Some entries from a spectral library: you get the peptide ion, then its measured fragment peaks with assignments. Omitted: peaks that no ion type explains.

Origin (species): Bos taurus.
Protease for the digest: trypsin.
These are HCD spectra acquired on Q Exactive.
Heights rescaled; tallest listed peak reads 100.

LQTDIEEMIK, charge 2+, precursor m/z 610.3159
978.48 | 100 y8
147.11 | 64 y1
242.15 | 44 b2
260.20 | 35 y2
225.12 | 25 b2-NH3
877.44 | 20 y7
762.41 | 18 y6
649.32 | 16 y5
1089.51 | 14 y9-NH3
544.77 | 13 y9-H2O++
391.24 | 11 y3
520.28 | 10 y4
Est. probability: 0.99

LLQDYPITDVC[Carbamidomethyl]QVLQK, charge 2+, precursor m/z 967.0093
1300.69 | 100 y11
1578.78 | 22 y13
388.26 | 19 y3
1090.56 | 19 y9
1463.76 | 17 y12
470.26 | 14 b4
989.50 | 13 y8
227.18 | 13 b2
775.42 | 12 y6
Est. probability: 0.99